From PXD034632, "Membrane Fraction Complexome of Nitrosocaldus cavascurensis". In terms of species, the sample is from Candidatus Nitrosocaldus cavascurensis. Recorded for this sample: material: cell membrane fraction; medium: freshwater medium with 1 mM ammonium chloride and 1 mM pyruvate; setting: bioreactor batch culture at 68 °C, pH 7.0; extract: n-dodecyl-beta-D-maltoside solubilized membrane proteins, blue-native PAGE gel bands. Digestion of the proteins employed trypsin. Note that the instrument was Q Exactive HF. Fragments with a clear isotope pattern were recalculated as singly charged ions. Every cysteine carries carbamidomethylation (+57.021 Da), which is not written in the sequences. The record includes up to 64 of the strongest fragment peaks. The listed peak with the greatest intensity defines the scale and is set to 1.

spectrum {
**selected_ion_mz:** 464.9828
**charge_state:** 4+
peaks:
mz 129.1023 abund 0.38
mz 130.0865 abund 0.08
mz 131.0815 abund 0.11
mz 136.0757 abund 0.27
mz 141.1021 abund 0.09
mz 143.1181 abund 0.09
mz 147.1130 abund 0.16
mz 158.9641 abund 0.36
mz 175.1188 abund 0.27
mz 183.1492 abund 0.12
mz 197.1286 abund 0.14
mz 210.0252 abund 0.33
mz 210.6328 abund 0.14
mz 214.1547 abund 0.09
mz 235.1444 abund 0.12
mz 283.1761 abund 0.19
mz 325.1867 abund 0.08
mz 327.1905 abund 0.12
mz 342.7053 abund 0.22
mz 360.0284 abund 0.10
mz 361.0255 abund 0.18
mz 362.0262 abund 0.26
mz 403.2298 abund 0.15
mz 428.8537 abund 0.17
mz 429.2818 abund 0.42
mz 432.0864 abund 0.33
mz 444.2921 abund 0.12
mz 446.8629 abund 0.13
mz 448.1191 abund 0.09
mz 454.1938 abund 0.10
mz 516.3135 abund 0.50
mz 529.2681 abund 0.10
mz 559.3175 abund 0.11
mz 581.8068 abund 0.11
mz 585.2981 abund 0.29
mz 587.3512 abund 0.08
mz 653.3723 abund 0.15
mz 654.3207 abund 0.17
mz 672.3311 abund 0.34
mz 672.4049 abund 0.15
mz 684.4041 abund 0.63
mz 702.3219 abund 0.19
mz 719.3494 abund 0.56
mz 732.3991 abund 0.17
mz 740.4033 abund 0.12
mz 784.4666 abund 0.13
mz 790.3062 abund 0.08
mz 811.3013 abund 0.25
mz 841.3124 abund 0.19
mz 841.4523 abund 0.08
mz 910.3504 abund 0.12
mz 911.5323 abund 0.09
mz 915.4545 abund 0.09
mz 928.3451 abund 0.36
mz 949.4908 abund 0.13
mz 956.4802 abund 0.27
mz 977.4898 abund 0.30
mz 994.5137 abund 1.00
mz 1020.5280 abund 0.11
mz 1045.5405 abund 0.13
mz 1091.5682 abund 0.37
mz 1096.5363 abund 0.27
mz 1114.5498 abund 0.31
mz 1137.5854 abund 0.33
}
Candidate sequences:
1. IREADSAGTDTSHLVER (99%)
Modifications: none; Error: -0.2 ppm; Cleavages seen: 11 of 16; Protein: Uncharacterized protein (NCAV_0609, A0A2K5AQ82); Position in protein: 110-126; Species: Candidatus Nitrosocaldus; Neutral mass: 1855.902 Da; Order not shown by the fragments: I1-D5, V15-E16
Ion assignments: 516.3135 y4, 672.3311 b6, 1114.5498 y10, 585.2981 b5, 956.4802 y8, 1096.5363 y10-H2O, 175.1188 y1, 654.3207 b6-H2O, 403.2298 y3, 653.3723 y5, 740.4033 y6, 327.1905 y5^2, 529.2681 y9^2, 841.4523 y7